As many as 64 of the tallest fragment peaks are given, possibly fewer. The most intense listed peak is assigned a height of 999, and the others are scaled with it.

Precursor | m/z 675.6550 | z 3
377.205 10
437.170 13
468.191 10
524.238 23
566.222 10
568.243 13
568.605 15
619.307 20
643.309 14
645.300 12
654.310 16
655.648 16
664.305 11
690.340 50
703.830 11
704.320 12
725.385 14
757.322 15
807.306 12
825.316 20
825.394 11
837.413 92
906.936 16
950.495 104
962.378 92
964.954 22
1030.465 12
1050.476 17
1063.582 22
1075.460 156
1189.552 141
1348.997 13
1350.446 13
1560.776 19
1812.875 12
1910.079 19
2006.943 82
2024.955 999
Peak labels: {"377.205": "y3", "566.222": "b5", "619.307": "y5", "643.309": "y16+++", "690.340": "y6", "703.830": "b12++", "807.306": "b7-H2O", "825.316": "b7", "837.413": "y7", "906.936": "y15++", "950.495": "y8", "962.378": "b8", "1063.582": "y9", "1075.460": "b9", "1560.776": "y13", "1812.875": "y15", "2024.955": "parent"}
Ranked matches: {"PDDHTVC(cam)HLLFANQTEK": "almost certain"}
Modified residues: carbamidomethylation on C7
Formula: C87H133N25O29S
Calculated monoisotopic mass: 2023.9422 Da
Share of listed intensity explained: 77%
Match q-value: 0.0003
Protein: NADH-cytochrome b5 reductase 3 (CYB5R3, P00387)
Neutral mass: 2023.943 Da
Residues the ladder does not order: D3-H4, V6-C7, N13-Q14, T15-K17

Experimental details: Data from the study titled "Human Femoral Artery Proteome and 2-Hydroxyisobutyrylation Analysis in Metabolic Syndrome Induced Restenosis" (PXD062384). The sample was sourced from Homo sapiens. Digested with trypsin. The instrument was timsTOF Pro. Note that fragments of known charge are reported as if singly charged.